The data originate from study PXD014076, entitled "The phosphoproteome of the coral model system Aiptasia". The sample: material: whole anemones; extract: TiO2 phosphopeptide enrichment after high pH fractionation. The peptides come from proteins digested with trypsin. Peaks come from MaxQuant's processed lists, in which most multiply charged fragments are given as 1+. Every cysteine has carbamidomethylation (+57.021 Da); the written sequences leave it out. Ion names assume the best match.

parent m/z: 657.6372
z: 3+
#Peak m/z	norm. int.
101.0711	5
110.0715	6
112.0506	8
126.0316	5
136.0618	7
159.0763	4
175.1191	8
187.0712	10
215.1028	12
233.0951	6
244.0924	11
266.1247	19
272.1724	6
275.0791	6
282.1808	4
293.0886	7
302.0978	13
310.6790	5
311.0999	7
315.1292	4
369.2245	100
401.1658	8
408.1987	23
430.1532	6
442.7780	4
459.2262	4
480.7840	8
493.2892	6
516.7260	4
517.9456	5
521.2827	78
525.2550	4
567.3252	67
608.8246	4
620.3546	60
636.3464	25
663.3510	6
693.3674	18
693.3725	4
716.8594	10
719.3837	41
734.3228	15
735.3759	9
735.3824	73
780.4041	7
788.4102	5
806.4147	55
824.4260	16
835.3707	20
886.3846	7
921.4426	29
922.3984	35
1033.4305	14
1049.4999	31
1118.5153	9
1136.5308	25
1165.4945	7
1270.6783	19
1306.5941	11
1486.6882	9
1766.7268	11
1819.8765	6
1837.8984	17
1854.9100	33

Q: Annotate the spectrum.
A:
| m/z | ion |
|---|---|
| 175.1191 | y(1) |
| 272.1724 | y(2) |
| 369.2245 | y(3) |
| 567.3252 | y(5) |
| 734.3228 | y(6) |
| 835.3707 | y(7) |
| 922.3984 | y(8) |
| 1165.4945 | y(10) |
| 266.1247 | b(2) |
| 408.1987 | b(4) |
| 521.2827 | b(5) |
| 620.3546 | b(6) |
| 310.6790 | b(6)++ |
| 735.3759 | b(7) |
| 806.4147 | b(8) |
| 921.4426 | b(9) |
| 1049.4999 | b(10) |
| 525.2550 | b(10)++ |
| 1136.5308 | b(11) |
| 636.3464 | y(6)-H3PO4 |
| 824.4260 | y(8)-H3PO4 |
| 1033.4305 | y(9)-NH3 |
| 516.7260 | y(9)-H2O++ |
| 788.4102 | b(8)-H2O |
| 1118.5153 | b(11)-H2O |
| 1306.5941 | b(13)-H3PO4 |
| 493.2892 | a(5) |
| 159.0763 | int DA-CO |
| 187.0712 | int DA |
| 215.1028 | int VD |
| 244.0924 | int DQ |
| 302.0978 | int DAD |
| 315.1292 | int ADQ |
| 401.1658 | int VDAD |
| 430.1532 | int DADQ |
| 101.0711 | imm(Q) |
| 110.0715 | imm(H) |

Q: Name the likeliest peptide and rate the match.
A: HQAAIVDADQSTS[Phospho]PTPPR, 99%

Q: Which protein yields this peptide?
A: Protein polybromo-1-like (A0A913YND4), residues 1507 to 1524.

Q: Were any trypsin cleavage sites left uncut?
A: The peptide contains none.

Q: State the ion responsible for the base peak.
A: m/z 369.2245 is identified as y(3), representing the last 3 residues (PPR), charge 1+.